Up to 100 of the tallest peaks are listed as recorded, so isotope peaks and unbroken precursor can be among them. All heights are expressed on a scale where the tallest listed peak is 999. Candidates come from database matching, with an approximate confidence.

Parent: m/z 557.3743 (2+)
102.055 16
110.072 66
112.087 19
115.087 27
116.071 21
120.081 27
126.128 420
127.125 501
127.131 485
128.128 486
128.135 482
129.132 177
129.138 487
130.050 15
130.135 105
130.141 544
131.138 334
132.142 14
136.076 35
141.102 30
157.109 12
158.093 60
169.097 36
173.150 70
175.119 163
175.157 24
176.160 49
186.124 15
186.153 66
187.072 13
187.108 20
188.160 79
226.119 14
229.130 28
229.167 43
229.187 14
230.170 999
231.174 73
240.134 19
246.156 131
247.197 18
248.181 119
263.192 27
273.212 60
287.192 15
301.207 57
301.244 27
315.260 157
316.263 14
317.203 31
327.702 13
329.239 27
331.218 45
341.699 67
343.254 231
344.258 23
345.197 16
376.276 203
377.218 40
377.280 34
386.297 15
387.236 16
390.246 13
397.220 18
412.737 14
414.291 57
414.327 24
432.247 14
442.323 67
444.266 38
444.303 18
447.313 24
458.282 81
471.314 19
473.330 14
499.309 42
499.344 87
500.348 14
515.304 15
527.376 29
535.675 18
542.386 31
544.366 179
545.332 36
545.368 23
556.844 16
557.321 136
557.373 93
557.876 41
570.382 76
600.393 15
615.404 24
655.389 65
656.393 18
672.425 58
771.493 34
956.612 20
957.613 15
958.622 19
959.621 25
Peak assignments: y_1 (376.276), y_2 (447.313), y_3 (544.366), y_4 (615.404), y_5 (672.425), y_6 (771.493), b_1 (343.254), b_2 (442.323), b_3 (499.344), b_4 (570.382), a_1 (315.260), a_2 (414.327), a_4 (542.386), precursor++ (557.373), internal GAP (226.119), internal APA (240.134), intact tag (230.170), tag reporter (126.128), tag reporter (127.125), tag reporter (127.131), tag reporter (128.128), tag reporter (128.135), tag reporter (129.132), tag reporter (129.138), tag reporter (130.135), tag reporter (130.141), tag reporter (131.138), tag reporter M+1 (132.142), intact tag M+1 (231.174), a_1 M+1 (316.263), b_1 M+1 (344.258), y_1 M+1 (377.280), b_3 M+1 (500.348), y_3 M+1 (545.368), precursor++ M+1 (557.876)
Match: [TMT6plex]-LVGAPAK[TMT6plex]
Confidence: 0.98
Other possibilities: none in contention
Mods: a TMT 6/10/11-plex tag on the N-terminus and a TMT 6/10/11-plex tag on K7 | Chemical formula: C46[13C]8H94N10[15N]2O12 | Explained intensity: 73% | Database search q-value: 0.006 | Source protein: Heat shock protein 70 (EHUX00137_LOCUS36847, A0A7S3TFW8)

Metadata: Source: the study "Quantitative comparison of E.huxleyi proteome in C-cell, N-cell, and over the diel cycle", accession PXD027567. Source organism: Emiliania huxleyi. Quantitative TMT proteomics of whole-cell Emiliania huxleyi proteome over a 24 hour light/dark cycle, and comparing calcifying C-cells with non-calcifying N-cells. The design samples time points across the diel cycle. enzyme=trypsin. MS instrument: Q Exactive HF | fragmentation: HCD.